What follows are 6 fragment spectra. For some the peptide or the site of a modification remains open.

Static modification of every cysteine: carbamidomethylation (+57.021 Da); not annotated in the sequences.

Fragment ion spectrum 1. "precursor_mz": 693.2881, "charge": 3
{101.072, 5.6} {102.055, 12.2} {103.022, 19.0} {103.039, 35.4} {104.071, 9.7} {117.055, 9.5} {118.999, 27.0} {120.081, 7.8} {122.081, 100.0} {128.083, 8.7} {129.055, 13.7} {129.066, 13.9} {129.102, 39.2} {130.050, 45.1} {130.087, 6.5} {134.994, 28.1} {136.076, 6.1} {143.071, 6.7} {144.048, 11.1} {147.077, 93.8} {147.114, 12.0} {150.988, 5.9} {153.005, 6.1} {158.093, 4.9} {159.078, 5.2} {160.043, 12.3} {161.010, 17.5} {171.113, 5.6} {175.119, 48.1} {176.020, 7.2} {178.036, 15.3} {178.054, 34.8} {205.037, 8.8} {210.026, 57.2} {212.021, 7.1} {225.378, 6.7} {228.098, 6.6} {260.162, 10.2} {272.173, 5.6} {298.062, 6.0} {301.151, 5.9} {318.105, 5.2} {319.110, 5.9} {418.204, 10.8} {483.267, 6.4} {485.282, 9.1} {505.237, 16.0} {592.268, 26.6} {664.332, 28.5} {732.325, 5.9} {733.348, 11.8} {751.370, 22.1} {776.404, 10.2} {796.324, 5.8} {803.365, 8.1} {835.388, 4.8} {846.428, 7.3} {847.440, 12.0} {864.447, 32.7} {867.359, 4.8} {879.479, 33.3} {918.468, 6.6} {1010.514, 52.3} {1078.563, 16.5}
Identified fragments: none made
Top candidate: unknown

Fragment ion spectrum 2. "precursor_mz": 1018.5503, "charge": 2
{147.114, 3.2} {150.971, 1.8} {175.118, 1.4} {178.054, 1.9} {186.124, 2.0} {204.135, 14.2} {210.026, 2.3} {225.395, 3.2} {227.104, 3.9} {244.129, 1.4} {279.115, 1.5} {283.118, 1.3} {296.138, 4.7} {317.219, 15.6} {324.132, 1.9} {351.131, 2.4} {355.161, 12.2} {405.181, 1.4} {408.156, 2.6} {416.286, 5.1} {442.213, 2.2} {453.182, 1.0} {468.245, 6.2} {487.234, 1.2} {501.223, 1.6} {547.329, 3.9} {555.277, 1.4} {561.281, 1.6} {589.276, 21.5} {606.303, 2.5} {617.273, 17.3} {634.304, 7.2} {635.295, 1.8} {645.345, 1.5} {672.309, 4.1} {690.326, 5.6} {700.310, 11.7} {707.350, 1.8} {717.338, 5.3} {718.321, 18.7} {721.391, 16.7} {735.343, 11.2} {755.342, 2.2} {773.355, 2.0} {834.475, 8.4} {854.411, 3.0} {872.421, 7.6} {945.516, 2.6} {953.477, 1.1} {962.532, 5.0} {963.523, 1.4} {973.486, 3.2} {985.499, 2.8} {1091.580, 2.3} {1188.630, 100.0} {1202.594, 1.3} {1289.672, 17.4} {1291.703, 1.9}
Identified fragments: none made
Top candidate: no reliable match

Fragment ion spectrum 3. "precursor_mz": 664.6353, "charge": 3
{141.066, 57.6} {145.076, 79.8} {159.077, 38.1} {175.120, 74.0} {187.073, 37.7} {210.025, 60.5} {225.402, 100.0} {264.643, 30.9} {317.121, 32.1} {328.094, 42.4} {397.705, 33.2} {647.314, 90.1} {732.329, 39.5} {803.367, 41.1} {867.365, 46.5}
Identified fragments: none made
Top candidate: no confident match

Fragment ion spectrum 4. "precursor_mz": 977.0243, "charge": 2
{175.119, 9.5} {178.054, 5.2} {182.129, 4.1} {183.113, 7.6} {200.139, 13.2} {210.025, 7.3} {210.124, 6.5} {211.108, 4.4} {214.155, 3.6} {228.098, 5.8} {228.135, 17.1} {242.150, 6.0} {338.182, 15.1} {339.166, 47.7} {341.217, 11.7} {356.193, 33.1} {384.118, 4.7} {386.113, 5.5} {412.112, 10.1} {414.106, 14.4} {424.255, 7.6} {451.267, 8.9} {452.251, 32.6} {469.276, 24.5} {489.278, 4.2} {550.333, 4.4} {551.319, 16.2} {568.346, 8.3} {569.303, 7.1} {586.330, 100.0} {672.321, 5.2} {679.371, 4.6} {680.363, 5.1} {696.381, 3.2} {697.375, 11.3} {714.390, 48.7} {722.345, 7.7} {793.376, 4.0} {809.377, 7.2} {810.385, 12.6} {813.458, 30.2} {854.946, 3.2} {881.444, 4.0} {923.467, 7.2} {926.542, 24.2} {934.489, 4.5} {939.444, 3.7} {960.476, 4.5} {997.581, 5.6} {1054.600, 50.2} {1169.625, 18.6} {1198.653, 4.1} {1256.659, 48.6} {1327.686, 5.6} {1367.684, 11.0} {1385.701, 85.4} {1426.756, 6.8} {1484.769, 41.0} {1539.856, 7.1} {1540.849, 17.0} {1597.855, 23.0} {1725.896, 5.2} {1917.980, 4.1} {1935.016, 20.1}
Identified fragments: none made
Top candidate: no confident match

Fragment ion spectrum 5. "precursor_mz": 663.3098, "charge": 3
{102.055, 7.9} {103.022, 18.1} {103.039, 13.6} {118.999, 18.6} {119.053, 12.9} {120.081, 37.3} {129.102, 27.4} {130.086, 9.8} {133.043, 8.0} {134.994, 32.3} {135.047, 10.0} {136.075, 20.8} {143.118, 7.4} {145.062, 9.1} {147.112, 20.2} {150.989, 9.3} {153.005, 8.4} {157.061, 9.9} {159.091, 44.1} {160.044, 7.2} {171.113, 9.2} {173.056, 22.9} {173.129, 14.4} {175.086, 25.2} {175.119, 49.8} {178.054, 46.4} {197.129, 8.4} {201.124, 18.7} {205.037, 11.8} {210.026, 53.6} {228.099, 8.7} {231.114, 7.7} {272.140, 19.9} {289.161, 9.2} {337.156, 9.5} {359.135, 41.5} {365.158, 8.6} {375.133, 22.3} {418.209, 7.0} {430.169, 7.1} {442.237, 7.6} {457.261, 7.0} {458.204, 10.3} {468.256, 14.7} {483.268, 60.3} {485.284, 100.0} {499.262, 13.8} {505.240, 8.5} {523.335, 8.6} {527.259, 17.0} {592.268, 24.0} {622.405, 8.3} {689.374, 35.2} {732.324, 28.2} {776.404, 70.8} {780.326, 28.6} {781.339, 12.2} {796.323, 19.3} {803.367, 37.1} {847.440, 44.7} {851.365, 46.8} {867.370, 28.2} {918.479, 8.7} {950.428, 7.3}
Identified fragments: none made
Top candidate: unassigned

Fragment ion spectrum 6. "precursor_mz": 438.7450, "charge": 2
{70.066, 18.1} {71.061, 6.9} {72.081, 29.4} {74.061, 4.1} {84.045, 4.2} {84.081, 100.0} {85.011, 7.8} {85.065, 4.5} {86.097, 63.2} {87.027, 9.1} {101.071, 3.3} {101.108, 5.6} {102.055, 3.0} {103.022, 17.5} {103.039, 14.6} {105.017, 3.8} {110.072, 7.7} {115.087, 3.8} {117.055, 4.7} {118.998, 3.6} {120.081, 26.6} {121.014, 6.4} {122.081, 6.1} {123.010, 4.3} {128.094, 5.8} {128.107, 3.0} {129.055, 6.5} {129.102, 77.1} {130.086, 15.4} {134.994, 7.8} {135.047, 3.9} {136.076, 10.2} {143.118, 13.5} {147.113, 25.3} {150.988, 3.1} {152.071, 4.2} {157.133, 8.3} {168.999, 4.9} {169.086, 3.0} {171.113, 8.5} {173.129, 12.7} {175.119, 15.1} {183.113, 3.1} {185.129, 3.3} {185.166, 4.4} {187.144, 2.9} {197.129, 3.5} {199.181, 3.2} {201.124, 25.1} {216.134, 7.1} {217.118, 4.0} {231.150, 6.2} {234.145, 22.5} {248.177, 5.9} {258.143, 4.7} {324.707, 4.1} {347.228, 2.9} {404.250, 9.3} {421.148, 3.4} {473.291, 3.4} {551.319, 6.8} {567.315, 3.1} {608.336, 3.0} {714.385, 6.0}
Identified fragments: none made
Top candidate: no confident match

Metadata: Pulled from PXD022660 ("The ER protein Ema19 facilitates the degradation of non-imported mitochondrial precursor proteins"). The study's record names Chlamydomonas reinhardtii and Saccharomyces cerevisiae. Protein cleavage by trypsin. For these measurements the instrument was Q Exactive HF. Processing: isotope clusters collapsed and converted to charge 1; other peaks left as measured.